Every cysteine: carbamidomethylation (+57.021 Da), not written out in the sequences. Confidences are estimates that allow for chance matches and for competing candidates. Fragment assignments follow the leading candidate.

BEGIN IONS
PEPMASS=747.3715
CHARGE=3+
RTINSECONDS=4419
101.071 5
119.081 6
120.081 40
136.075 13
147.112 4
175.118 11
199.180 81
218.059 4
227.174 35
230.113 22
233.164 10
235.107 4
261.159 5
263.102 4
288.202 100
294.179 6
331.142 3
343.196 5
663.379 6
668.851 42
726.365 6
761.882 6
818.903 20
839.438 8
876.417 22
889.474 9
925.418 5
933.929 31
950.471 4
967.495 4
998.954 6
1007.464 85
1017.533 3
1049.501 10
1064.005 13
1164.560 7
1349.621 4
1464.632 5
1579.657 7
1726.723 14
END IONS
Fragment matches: 175.118 = y1; 288.202 = y2; 663.379 = y5; 889.474 = y7; 1017.533 = y8; 668.851 = y10²⁺; 726.365 = y11²⁺; 761.882 = y12²⁺; 818.903 = y13²⁺; 876.417 = y14²⁺; 933.929 = y15²⁺; 1007.464 = y16²⁺; 1064.005 = y17²⁺; 227.174 = b2; 925.418 = y15-NH3²⁺; 998.954 = y16-NH3²⁺; 199.180 = a2; 233.164 = int(LF-CO); 235.107 = int(FD-CO); 261.159 = int(LF); 263.102 = int(FD); 101.071 = imm. Q; 120.081 = imm. F; 136.075 = imm. Y
Candidate sequences:
- LLFDDNADYRQPEIFDLR | 99%
Modified residues: none
Calculated mass: 2239.0909 Da
Source protein: Succinate--CoA ligase [ADP-forming] subunit beta, mitochondrial (LOC116286396, A0A6P8GWZ0)

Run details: Sample origin: Actinia fragacea. Recorded for this sample: material: nematocysts; extract: SDT buffer protein extract, trypsin digest. The peptides come from proteins digested with trypsin. Spectra from Q Exactive HF.